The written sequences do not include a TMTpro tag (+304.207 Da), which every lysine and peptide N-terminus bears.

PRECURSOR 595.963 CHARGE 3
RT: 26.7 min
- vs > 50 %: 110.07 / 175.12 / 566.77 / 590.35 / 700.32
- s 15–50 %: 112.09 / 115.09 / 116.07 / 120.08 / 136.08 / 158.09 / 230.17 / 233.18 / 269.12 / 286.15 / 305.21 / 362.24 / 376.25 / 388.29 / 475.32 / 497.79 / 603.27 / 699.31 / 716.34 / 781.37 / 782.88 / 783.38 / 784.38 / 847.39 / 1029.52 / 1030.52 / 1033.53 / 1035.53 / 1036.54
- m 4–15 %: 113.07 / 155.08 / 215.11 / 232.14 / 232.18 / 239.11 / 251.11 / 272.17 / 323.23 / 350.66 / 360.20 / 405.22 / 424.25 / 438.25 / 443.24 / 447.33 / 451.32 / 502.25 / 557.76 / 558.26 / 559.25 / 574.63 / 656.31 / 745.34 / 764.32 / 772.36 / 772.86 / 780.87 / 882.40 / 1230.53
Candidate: AVDERFPGCM[Oxidation]QGR [secure]
Elemental formula: C68[13C]7H121N21[15N]2O23S2
Theoretical neutral mass: 1784.8623 Da
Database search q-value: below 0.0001
From protein: Phosphoenolpyruvate carboxykinase [GTP], mitochondrial (PCK2, Q16822)
Residues: 143-155
Protein's organism: Homo sapiens
Precursor neutral mass: 1784.867 Da
Peak annotations: 112.09: R-NH3 immonium, 120.08: F immonium, 158.09: y1-NH3, 175.12: y1, 215.11: y2-NH3, 232.14: y2, 305.21: tag ion, 360.20: y3, 376.25: b1, 438.25: b5++, 443.24: y4-CH4SO, 447.33: a2, 475.32: b2, 574.63: prec-CH4SO+++, 590.35: b3, 603.27: y6-CH4SO, 700.32: y7-CH4SO, 764.32: y7, 847.39: y8-CH4SO

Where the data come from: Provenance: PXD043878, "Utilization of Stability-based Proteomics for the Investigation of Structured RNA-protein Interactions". The sample material stems from Homo sapiens. The protease used was trypsin. Setup: Orbitrap Exploris 480, HCD.